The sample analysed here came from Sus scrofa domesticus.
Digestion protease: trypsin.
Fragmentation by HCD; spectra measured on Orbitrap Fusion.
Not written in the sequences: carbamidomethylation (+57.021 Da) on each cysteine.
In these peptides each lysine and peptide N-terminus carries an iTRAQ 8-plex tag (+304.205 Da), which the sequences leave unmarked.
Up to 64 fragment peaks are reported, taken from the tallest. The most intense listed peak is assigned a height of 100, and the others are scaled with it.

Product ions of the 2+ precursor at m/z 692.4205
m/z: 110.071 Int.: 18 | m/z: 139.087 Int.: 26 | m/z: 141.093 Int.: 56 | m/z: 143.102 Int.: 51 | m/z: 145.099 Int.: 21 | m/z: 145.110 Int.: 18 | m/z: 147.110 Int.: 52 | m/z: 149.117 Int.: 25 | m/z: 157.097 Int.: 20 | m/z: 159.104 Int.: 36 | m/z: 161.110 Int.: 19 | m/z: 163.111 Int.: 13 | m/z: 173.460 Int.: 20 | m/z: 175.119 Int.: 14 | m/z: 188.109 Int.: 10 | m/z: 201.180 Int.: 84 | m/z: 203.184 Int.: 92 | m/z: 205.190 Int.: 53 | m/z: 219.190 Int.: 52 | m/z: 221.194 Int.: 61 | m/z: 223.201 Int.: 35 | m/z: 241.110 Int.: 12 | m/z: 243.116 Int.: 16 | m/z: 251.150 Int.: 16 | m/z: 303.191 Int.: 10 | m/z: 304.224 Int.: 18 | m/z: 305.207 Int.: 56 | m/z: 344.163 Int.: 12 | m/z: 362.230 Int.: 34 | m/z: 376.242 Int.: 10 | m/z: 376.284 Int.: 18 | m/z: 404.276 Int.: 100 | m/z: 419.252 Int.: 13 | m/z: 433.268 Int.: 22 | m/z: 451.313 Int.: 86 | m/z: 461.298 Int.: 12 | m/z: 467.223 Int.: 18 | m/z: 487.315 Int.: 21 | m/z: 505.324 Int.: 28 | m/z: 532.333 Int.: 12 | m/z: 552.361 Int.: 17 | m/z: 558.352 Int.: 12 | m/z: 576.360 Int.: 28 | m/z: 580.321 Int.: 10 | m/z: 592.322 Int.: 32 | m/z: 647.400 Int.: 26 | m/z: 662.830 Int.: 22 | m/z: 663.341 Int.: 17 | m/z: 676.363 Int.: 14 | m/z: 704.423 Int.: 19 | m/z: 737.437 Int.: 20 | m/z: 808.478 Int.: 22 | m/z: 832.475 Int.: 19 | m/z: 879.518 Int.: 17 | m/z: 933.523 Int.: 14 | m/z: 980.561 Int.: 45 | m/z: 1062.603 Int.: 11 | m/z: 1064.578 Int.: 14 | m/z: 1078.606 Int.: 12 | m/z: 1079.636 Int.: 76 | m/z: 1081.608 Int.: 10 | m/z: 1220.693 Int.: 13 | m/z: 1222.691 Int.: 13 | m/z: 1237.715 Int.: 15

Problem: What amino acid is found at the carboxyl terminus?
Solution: Lysine, i.e. K.

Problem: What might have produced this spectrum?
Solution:
1. VTAAGQTK (99%)

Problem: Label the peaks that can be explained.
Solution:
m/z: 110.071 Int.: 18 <unassigned> | m/z: 139.087 Int.: 26 <unassigned> | m/z: 141.093 Int.: 56 <unassigned> | m/z: 143.102 Int.: 51 <unassigned> | m/z: 145.099 Int.: 21 <unassigned> | m/z: 145.110 Int.: 18 <unassigned> | m/z: 147.110 Int.: 52 <unassigned> | m/z: 149.117 Int.: 25 <unassigned> | m/z: 157.097 Int.: 20 <unassigned> | m/z: 159.104 Int.: 36 <unassigned> | m/z: 161.110 Int.: 19 <unassigned> | m/z: 163.111 Int.: 13 <unassigned> | m/z: 173.460 Int.: 20 <unassigned> | m/z: 175.119 Int.: 14 <unassigned> | m/z: 188.109 Int.: 10 <unassigned> | m/z: 201.180 Int.: 84 <unassigned> | m/z: 203.184 Int.: 92 <unassigned> | m/z: 205.190 Int.: 53 <unassigned> | m/z: 219.190 Int.: 52 <unassigned> | m/z: 221.194 Int.: 61 <unassigned> | m/z: 223.201 Int.: 35 <unassigned> | m/z: 241.110 Int.: 12 <unassigned> | m/z: 243.116 Int.: 16 <unassigned> | m/z: 251.150 Int.: 16 <unassigned> | m/z: 303.191 Int.: 10 <unassigned> | m/z: 304.224 Int.: 18 <unassigned> | m/z: 305.207 Int.: 56 <unassigned> | m/z: 344.163 Int.: 12 <unassigned> | m/z: 362.230 Int.: 34 <unassigned> | m/z: 376.242 Int.: 10 <unassigned> | m/z: 376.284 Int.: 18 <a1> | m/z: 404.276 Int.: 100 <b1> | m/z: 419.252 Int.: 13 <unassigned> | m/z: 433.268 Int.: 22 <unassigned> | m/z: 451.313 Int.: 86 <y1> | m/z: 461.298 Int.: 12 <unassigned> | m/z: 467.223 Int.: 18 <unassigned> | m/z: 487.315 Int.: 21 <b2-H2O> | m/z: 505.324 Int.: 28 <b2> | m/z: 532.333 Int.: 12 <unassigned> | m/z: 552.361 Int.: 17 <y2> | m/z: 558.352 Int.: 12 <b3-H2O> | m/z: 576.360 Int.: 28 <b3> | m/z: 580.321 Int.: 10 <unassigned> | m/z: 592.322 Int.: 32 <unassigned> | m/z: 647.400 Int.: 26 <b4> | m/z: 662.830 Int.: 22 <unassigned> | m/z: 663.341 Int.: 17 <unassigned> | m/z: 676.363 Int.: 14 <unassigned> | m/z: 704.423 Int.: 19 <b5> | m/z: 737.437 Int.: 20 <y4> | m/z: 808.478 Int.: 22 <y5> | m/z: 832.475 Int.: 19 <b6> | m/z: 879.518 Int.: 17 <y6> | m/z: 933.523 Int.: 14 <b7> | m/z: 980.561 Int.: 45 <y7> | m/z: 1062.603 Int.: 11 <unassigned> | m/z: 1064.578 Int.: 14 <unassigned> | m/z: 1078.606 Int.: 12 <unassigned> | m/z: 1079.636 Int.: 76 <unassigned> | m/z: 1081.608 Int.: 10 <unassigned> | m/z: 1220.693 Int.: 13 <unassigned> | m/z: 1222.691 Int.: 13 <unassigned> | m/z: 1237.715 Int.: 15 <unassigned>

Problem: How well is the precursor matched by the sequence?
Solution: m/z calculated: 692.4244. Resulting error: -5.7 ppm.

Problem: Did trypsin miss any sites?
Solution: There are none.